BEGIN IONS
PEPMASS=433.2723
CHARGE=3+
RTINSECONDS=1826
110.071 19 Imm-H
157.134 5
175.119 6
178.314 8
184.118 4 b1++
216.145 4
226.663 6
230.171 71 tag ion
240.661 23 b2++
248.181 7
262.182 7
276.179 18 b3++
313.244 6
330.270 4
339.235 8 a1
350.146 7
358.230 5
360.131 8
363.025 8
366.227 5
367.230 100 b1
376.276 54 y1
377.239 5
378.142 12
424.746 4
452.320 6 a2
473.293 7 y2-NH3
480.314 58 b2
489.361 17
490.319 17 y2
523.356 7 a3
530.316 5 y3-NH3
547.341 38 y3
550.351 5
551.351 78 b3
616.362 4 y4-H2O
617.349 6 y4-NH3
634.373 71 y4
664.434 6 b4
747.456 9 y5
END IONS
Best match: (+229.16)-HLAISGNK(+229.16)
Probability: 99%
Molecular formula: C52[13C]8H102N14[15N]2O15
Calculated monoisotopic mass: 1296.7920 Da
Error: +2.4 ppm
Explained intensity: 83%
Observed mass: 1296.795 Da
Residues whose order the peaks leave open: none

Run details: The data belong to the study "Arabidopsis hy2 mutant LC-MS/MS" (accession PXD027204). The sample analysed here came from Arabidopsis thaliana. The peptides result from digestion with trypsin. The spectra come from Orbitrap Fusion Lumos, and fragmentation was by HCD.